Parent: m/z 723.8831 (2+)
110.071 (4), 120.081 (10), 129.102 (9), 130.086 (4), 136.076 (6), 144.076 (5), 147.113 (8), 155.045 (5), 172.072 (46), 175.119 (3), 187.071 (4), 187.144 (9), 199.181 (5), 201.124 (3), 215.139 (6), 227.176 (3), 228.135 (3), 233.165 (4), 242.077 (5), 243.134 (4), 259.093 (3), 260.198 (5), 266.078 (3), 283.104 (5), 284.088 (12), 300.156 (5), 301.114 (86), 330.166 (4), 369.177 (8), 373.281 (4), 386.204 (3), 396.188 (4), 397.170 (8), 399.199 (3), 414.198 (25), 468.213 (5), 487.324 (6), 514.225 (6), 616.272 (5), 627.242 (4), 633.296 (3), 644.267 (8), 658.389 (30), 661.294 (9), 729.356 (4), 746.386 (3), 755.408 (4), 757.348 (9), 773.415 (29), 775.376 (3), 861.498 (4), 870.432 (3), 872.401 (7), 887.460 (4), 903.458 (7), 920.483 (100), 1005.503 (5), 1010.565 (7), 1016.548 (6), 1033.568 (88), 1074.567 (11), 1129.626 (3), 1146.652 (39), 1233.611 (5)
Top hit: NGEIIFDGNNLLK (99%)
Mods: none; Matched intensity: 79%; Cleavages seen: 10 of 12; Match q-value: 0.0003; Neutral mass: 1445.752 Da; Stretches of unproven order: N1-G2, G8-N9
Marked peaks: 120.081: immonium F; 129.102: y1-H2O+; 130.086: y1-NH3+; 144.076: a2+; 147.113: y1+; 155.045: b2-NH3+; 172.072: b2+; 187.071: int. GE; 199.181: int. II-CO; 215.139: int. EI-CO; 227.176: int. II; 228.135: int. NL; 243.134: int. EI; 260.198: y2+; 283.104: b3-H2O+; 284.088: b3-NH3+; 300.156: int. GEI; 301.114: b3+; 373.281: y3+; 386.204: a4+; 396.188: b4-H2O+; 397.170: b4-NH3+; 399.199: int. GNNL; 414.198: b4+; 487.324: y4+; 658.389: y6+; 755.408: y7-H2O+; 773.415: y7+; 903.458: y8-NH3+; 920.483: y8+; 1016.548: y9-NH3+; 1033.568: y9+; 1129.626: y10-NH3+; 1146.652: y10+

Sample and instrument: Digestion protease: trypsin. The instrument used was Orbitrap Exploris 480.